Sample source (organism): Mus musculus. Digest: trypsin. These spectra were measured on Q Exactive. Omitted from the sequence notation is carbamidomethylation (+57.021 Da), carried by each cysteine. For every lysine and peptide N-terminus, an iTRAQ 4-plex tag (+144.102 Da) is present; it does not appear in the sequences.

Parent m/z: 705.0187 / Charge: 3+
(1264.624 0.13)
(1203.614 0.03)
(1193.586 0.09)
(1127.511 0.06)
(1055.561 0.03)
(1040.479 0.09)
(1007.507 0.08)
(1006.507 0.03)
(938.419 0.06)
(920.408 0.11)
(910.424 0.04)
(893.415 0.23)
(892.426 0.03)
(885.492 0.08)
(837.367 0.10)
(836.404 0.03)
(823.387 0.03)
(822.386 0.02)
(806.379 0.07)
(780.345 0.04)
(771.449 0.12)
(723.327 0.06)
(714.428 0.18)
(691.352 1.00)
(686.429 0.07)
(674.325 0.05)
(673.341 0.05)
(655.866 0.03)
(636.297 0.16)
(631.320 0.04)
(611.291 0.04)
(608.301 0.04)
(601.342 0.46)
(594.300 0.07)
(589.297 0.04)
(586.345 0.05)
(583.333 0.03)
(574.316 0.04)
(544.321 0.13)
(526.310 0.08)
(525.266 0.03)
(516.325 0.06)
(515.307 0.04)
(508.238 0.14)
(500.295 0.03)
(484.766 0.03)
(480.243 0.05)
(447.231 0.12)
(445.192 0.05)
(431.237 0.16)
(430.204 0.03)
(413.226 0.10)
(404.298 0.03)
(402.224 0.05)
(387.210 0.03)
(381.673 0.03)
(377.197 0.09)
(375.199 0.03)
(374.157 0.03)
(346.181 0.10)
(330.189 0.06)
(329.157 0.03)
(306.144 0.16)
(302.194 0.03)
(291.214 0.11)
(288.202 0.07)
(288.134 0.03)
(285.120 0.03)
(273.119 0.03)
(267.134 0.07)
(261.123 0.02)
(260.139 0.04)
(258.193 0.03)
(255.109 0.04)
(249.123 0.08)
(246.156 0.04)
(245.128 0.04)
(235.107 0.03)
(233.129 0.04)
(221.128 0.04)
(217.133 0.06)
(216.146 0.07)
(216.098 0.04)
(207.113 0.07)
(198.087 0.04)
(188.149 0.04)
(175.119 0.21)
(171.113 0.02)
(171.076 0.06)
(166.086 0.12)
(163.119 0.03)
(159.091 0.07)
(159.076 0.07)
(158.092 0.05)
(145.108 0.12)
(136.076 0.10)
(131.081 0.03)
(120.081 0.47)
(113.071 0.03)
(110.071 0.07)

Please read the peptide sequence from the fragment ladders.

At charge 3+, a precursor m/z of 705.0187 gives a neutral mass of 2112.034 Da.

y ladder, starting at 19.018 for water plus a proton, read from the C-terminus:
y1 175.119: +156.101 = R
y? 346.181: +171.062 = tentatively G + N, order unknown
y? 447.231: +101.050 = T
y? 594.300: +147.069 = F
y? 691.352: +97.052 = P
y? 806.379: +115.027 = D
y? 893.415: +87.036 = S
y? 1040.479: +147.064 = F
y? 1127.511: +87.032 = S
What is left from the last y ion to MH+: 985.53 = an open gap

From a start of one proton (1.007), the b ions read from the N-terminal end:
b2 330.189: +329.182 = tentatively A + N, or G + Q, after taking off the terminal +144.10, order unknown
b3 431.237: +101.048 = T
b4 544.321: +113.084 = L/I
b5 601.342: +57.021 = G
b6 714.428: +113.086 = L/I
b7 771.449: +57.021 = G
b8 885.492: +114.043 = N

b 885.492 plus y 1127.511 differs from the neutral mass plus two protons by 101.05 = T

Sequence with mass gaps: [329.182 Da]TLGLGNTSFSDPFT[171.062 Da]R. L stands for leucine or isoleucine, which have the same mass.

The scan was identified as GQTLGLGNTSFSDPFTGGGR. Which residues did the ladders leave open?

Gap 329.182 -> (+144.10)-GQ (329.182)
Gap 171.062 -> GGG (171.064)
Its calculated mass is 2112.036 Da, and the precursor gives 2112.034.

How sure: firm
Assigned peaks: 120.08 imm(F) | 131.08 int(TG-CO) | 145.11 whole tag | 158.09 y1-NH3 | 159.08 int(TG) | 171.11 int(LG) | 175.12 y1 | 198.09 int(NT-H2O) | 207.11 int(SF-CO) | 216.10 int(NT) | 217.13 int(PF-CO) | 221.13 int(FT-CO) | 235.11 int(SF) | 245.13 int(PF) | 249.12 int(FT) | 255.11 int(GNT-H2O) | 273.12 int(GNT) | 288.13 int(FTG-H2O) | 302.19 a2 | 306.14 int(FTG) | 329.16 y4-NH3 | 330.19 b2 | 346.18 y4 | 413.23 b3-H2O | 430.20 y5-NH3 | 431.24 b3 | 447.23 y5 | 516.33 a4 | 526.31 b4-H2O | 544.32 b4 | 583.33 b5-H2O | 594.30 y6 | 601.34 b5 | 673.34 y7-H2O | 674.33 y7-NH3 | 686.43 a6 | 691.35 y7 | 714.43 b6 | 771.45 b7 | 806.38 y8 | 885.49 b8 | 892.43 y18²⁺ | 893.42 y9 | 1040.48 y10 | 1055.56 b10-H2O | 1127.51 y11 | 1203.61 b11-NH3